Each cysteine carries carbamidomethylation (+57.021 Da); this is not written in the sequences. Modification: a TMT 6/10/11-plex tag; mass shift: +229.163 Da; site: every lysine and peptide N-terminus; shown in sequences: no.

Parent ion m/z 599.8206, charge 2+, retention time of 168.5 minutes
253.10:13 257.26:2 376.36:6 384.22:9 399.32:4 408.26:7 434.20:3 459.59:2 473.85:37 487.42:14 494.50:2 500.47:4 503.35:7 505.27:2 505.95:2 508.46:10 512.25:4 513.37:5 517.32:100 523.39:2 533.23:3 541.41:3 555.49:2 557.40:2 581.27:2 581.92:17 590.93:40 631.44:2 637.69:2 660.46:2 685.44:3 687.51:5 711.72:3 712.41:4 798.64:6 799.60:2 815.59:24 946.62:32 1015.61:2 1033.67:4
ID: ASVLSQMSF - high, 99%
Mods: only the fixed ones
Elemental formula: C50[13C]4H88N11[15N]O16S
Monoisotopic mass: 1197.6266 Da
Intensity explained: 41%
Bonds covered: 5 of 8
Source protein: Dedicator of cytokinesis protein 2 (DOCK2, Q92608)
Position in protein: 1745-1753
Cleavage: one end was not made by the enzyme
Peak labels:
- y2+, 253.10
- y3+, 384.22
- b3+, 487.42
- y4+, 512.25
- y5-H2O+, 581.27
- precursor-H2O++, 590.93
- b5+, 687.51
- y6+, 712.41
- b6-NH3+, 798.64
- b6-NH3+ isotope, 799.60
- b6+, 815.59
- b7+, 946.62
- b8-H2O+, 1015.61
- b8+, 1033.67

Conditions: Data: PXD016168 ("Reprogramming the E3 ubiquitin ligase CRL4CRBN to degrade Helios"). Taxon: Homo sapiens. Conditions of this sample: run type: fraction series; strain: Jurkat; material: cells; health: T-cell acute lymphoblastic leukemia cell line; time: 4 hours; tmt channels: vehicle (DMSO) x3, ALV1 1 µM, ALV2 1 µM; fraction: 18. Enzyme: trypsin. Instrument: Orbitrap Fusion Lumos, CID. MS2 resolution: low (0.5 m/z tolerance).